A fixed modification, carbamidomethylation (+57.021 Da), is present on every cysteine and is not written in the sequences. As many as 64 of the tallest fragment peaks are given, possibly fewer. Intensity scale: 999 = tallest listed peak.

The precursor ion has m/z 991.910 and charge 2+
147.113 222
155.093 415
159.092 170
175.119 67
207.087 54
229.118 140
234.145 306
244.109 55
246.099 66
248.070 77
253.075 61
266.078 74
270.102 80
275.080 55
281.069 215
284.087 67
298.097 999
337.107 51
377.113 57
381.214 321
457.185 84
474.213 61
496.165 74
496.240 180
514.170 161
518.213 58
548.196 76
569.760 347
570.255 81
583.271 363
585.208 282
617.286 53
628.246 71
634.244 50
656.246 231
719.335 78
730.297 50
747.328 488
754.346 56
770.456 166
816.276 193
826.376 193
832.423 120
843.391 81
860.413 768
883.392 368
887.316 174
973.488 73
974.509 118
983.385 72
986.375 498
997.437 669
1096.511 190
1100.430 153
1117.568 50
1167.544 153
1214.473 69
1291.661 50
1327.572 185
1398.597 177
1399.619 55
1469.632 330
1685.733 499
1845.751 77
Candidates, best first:
1. HCSEAACAVNGGWSDFSK, 99%
Modifications: only the fixed ones
Calculated mass: 1981.8047 Da
Explained intensity: 64%
Observed mass: 1981.805 Da
Order not fixed by the main ion series: S3-E4
Peak assignments:
298.097  b2
997.437  y9
1685.733  y16
986.375  b9
883.392  y8
583.271  y5
1469.632  y14
381.214  y3
234.145  y2
585.208  b5
656.246  b6
147.113  y1
816.276  b7
826.376  y7
1096.511  y10
1327.572  y12
496.240  y4
1398.597  y13
887.316  b8
159.092  imm(W)
514.170  b4
1167.544  y11
1100.430  b10
270.102  a2
248.070  internal CS
1845.751  y17
496.165  b4-H2O
983.385  precursor-NH3++
1214.473  b12
377.113  internal CSE
244.109  internal GW

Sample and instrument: The sample was prepared from Nematostella vectensis. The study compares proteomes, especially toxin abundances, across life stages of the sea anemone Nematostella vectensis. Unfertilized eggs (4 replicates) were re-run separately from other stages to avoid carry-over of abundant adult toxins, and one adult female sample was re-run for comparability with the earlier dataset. Peptides were generated by digestion with trypsin. Acquired on Q Exactive. Fragment m/z values are singly charged equivalents where a charge could be assigned, and as recorded otherwise.